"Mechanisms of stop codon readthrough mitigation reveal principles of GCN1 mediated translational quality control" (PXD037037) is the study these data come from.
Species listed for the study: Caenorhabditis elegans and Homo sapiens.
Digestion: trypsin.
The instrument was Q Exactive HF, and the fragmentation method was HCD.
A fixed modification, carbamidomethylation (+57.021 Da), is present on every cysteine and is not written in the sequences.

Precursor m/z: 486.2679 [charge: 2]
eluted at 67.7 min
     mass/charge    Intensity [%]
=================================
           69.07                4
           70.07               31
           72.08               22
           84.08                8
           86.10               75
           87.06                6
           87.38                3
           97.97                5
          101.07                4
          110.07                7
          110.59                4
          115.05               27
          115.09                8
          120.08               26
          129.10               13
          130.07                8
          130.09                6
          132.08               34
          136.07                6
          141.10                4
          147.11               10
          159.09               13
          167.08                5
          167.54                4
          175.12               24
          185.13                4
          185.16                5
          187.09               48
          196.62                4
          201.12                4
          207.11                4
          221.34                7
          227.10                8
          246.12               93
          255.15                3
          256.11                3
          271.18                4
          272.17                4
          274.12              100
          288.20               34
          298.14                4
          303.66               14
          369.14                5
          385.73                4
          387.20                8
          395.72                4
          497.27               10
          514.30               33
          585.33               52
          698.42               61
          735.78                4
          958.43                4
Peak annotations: Imm-P at 70.07, Imm-L/I at 86.10, Imm-W at 159.09, y1 at 175.12, int IA at 185.13, int PE at 227.10, a2 at 246.12, b2-H2O at 256.11, y2-NH3 at 271.18, b2 at 274.12, y2 at 288.20, int APE at 298.14, b3 at 387.20, y4-NH3 at 497.27, y4 at 514.30, y5 at 585.33, y6 at 698.42
Peptide matches:
1. SWIAPELR, 98%
Explained intensity: 63%
Organism: Homo sapiens
Specificity: one end was not made by the enzyme
Residues the ladder does not order: S1-W2, P5-E6